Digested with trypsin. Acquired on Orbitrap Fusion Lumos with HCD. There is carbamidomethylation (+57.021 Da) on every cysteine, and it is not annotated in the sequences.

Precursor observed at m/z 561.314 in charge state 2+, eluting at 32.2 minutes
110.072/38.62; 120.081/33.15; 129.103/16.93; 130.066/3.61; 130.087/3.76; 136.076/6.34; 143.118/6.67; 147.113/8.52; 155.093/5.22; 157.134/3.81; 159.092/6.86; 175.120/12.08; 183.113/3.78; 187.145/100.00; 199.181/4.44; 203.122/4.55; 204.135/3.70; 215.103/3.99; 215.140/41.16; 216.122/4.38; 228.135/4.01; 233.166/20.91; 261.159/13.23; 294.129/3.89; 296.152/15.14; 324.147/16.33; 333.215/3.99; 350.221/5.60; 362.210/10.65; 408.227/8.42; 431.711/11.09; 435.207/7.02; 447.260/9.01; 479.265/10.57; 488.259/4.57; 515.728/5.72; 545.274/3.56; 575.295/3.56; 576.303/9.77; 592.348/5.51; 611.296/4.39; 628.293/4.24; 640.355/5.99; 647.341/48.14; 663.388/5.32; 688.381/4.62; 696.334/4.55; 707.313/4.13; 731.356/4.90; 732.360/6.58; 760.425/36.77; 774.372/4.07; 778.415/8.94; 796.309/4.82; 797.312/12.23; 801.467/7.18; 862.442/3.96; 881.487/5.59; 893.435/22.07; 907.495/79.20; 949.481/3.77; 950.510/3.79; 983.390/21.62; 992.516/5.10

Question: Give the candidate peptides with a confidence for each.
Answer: TLFLAENSVK
Estimated confidence: near certain

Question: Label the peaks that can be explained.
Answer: {"120.081": "immonium F", "129.103": "y1-H2O", "130.087": "y1-NH3", "147.113": "y1", "187.145": "a2", "215.140": "b2", "233.166": "LF-CO internal", "261.159": "LF internal", "333.215": "y3", "362.210": "b3", "447.260": "y4", "576.303": "y5", "647.341": "y6", "760.425": "y7", "907.495": "y8"}